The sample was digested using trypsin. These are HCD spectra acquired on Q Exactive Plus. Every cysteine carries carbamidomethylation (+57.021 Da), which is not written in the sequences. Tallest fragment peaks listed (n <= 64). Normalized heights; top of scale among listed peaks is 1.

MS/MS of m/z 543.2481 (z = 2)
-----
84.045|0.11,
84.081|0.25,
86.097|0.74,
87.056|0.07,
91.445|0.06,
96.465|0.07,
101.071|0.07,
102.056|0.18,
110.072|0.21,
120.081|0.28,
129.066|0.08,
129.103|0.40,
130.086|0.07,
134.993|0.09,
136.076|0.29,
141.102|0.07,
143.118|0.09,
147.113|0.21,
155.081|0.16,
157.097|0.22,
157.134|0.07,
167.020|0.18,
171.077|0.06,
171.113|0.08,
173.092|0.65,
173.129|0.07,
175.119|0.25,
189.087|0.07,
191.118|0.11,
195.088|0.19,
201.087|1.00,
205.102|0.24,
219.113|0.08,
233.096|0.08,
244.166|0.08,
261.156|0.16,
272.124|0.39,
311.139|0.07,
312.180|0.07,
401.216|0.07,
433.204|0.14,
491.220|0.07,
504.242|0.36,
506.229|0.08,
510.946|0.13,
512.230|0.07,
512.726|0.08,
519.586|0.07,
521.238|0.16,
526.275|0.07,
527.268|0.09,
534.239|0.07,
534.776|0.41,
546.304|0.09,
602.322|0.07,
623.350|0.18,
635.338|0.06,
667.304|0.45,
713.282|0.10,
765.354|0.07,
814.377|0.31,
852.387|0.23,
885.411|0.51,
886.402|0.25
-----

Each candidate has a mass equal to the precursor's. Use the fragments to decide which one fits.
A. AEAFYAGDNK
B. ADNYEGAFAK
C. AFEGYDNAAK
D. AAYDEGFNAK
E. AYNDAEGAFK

Answer: A
b and y ions matched to peaks: 9 for A, 1 for B, 2 for C, 1 for D and 1 for E.

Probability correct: 99%
Interpreted peaks:
147.113 → y1
261.156 → y2
433.204 → y4
504.242 → y5
667.304 → y6
814.377 → y7
885.411 → y8
201.087 → b2
272.124 → b3
129.103 → y1-H2O
130.086 → y1-NH3
173.092 → a2
534.239 → parent-H2O²⁺
101.071 → internal-AG-CO
129.066 → internal-AG
191.118 → internal-AF-CO
219.113 → internal-AF
311.139 → internal-FY
84.045 → E-H2O immonium
84.081 → K-NH3 immonium
87.056 → N immonium
102.056 → E immonium
120.081 → F immonium
136.076 → Y immonium